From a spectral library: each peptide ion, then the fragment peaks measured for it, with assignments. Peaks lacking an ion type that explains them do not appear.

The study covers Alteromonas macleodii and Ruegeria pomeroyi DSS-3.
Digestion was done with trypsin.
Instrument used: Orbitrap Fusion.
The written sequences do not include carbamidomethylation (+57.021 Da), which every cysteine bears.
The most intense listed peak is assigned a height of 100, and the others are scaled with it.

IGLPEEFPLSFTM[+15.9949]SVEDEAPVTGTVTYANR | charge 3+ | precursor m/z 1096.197
1178.62;100 y11,
982.50;37 y9,
881.45;25 y8,
786.41;20 b7,
624.31;17 y5,
356.15;17 PEE internal,
169.13;16 PV-CO internal,
197.13;12 PV internal,
503.22;12 PEEF internal,
1249.66;11 y12,
227.10;11 PE internal,
523.26;11 y4,
1622.76;10 y15,
589.81;9 y11^2,
360.20;9 y3,
245.13;9 FP internal,
374.17;9 EFP internal,
758.41;8 a7,
175.12;7 y1,
824.42;7 y7,
298.18;6 PLS internal,
713.35;6 PEEFPL internal,
227.07;6 ED-H2O internal,
217.13;6 FP-CO internal,
639.34;6 b6,
1161.60;6 y11-NH3,
245.08;6 ED internal,
289.16;6 y2,
723.38;5 y6,
1378.70;5 y13,
1081.57;5 y10
Conf.: very high, 99%

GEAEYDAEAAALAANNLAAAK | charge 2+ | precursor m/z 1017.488
843.47;100 y9,
1098.63;91 y12,
258.11;91 b3,
1027.59;90 y11,
201.09;87 EA internal,
772.43;81 y8,
956.55;76 y10,
1169.66;75 y13,
187.07;72 b2,
387.15;58 b4,
360.22;55 y4,
289.19;48 y3,
701.39;39 y7,
1298.71;37 y14,
1484.76;35 y16,
1369.74;29 y15,
479.18;27 AEYD internal,
587.35;26 y6,
550.21;25 b5,
218.15;24 y2,
350.13;20 YDA internal,
473.31;20 y5,
369.14;20 b4-H2O,
364.15;19 AEY internal,
316.11;18 DAE internal,
1647.84;18 y17
Conf.: very high, 99%

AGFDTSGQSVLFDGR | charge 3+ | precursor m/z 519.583
232.14;100 y2,
607.32;99 y5,
494.24;65 y4,
175.12;30 y1,
347.17;28 y3,
793.42;21 y7,
706.39;16 y6,
158.09;12 y1-NH3,
263.10;11 FD internal,
833.34;11 b9-H2O,
391.16;10 b4,
215.11;8 y2-NH3
Conf.: very high, 99%

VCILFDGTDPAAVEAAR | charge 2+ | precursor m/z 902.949
784.43;100 y8,
260.11;84 b2,
373.19;49 b3,
1057.53;40 y11,
1319.62;40 y13,
1172.55;39 y12,
1432.71;20 y14,
175.12;14 y1,
387.21;12 CIL internal,
274.12;12 CI internal,
899.46;11 y9,
1003.45;9 b9-H2O,
317.19;9 y3,
227.18;7 IL internal,
446.23;7 y4,
246.13;7 CI-CO internal,
1545.79;6 y15,
232.11;6 a2,
169.10;6 PA internal,
1000.50;6 y10,
545.30;6 y5,
199.18;5 IL-CO internal,
616.34;5 y6
Conf.: very high, 99%